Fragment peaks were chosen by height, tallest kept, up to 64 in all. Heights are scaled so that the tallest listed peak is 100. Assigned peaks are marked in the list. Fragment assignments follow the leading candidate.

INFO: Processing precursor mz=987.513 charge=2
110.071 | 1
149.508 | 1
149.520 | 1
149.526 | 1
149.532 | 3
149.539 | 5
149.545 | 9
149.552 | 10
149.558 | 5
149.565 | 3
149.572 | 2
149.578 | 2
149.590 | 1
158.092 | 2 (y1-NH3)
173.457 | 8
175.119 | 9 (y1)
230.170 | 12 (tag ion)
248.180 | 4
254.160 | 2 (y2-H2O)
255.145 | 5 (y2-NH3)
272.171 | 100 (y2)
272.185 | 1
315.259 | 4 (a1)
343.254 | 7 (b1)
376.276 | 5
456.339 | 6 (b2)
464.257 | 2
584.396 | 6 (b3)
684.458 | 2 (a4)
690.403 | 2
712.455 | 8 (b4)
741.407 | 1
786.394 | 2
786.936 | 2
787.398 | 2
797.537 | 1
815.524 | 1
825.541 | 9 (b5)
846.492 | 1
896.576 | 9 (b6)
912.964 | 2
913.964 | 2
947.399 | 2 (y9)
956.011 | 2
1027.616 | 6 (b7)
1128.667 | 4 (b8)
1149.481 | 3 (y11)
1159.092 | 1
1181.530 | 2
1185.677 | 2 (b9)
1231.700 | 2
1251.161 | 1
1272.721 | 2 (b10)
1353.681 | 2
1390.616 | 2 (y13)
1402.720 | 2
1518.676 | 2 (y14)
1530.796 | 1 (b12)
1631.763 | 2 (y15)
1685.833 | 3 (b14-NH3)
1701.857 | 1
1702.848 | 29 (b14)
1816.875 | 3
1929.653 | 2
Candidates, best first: {"[+229.1629]-LLQQLAMTGSEEGDPR": "99%"}
Mods: a TMT 6/10/11-plex tag on the N-terminus; Chemical formula: C80[13C]4H141N22[15N]O29S; Backbone bonds with an ion: 13 of 15; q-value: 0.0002; From protein: GTPase-activating protein and VPS9 domain-containing protein 1 (GAPVD1, Q14C86); Species: Homo sapiens; Precursor neutral mass: 1973.011 Da; Order taken from the database: G13-D14

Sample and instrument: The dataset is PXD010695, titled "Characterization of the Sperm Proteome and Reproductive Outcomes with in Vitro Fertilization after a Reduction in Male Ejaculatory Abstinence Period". Species: Homo sapiens. Recorded for this sample: material: sperm from semen; clinical group: normal. The digest was prepared with trypsin. Recorded with HCD fragmentation (instrument: Orbitrap Fusion).